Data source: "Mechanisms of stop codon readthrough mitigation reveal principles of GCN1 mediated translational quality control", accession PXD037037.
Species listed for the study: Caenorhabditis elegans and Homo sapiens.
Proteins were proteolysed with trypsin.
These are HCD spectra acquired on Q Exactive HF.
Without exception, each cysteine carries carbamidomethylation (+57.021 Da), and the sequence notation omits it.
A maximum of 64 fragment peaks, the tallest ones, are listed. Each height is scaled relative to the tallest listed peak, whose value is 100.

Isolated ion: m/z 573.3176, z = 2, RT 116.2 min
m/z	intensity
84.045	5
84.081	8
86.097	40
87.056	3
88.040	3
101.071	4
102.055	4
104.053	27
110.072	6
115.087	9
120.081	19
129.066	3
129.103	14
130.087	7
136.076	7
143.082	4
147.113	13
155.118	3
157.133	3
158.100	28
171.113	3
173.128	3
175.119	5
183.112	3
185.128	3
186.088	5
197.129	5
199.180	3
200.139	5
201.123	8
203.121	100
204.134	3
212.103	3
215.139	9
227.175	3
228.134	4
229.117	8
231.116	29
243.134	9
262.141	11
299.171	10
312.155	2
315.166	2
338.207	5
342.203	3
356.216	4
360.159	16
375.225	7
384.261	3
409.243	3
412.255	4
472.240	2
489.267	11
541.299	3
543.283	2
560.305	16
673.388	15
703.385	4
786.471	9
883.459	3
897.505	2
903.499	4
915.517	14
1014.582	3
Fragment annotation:
imm(E-H2O) 84.05
imm(K-NH3) 84.08
imm(L/I) 86.10
imm(N) 87.06
imm(D) 88.04
imm(E) 102.06
imm(M) 104.05
y(1)-H2O 129.10
y(1)-NH3 130.09
y(1) 147.11
int(LA-CO) 157.13
int(LA) 185.13
int(AN) 186.09
int(IL-CO) 199.18
int(NI-CO) 200.14
int(VE-CO) 201.12
a(2) 203.12
int(EI-CO) 215.14
int(IL) 227.18
int(NI) 228.13
int(VE) 229.12
b(2) 231.12
int(EI) 243.13
y(2) 262.14
int(LAN) 299.17
int(EIL-H2O) 338.21
int(VEI) 342.20
int(EIL) 356.22
b(3) 360.16
y(3) 375.23
int(ILAN) 412.26
y(4)-NH3 472.24
y(4) 489.27
y(5)-NH3 543.28
y(5) 560.31
y(6) 673.39
y(7) 786.47
y(8)-H2O 897.51
y(8) 915.52
y(9) 1014.58
Putative IDs: {"MVEILANIDK": "firm, 99%"}
Calculated mass: 1144.6162 Da | Precursor error: +3.9 ppm | Species: Caenorhabditis elegans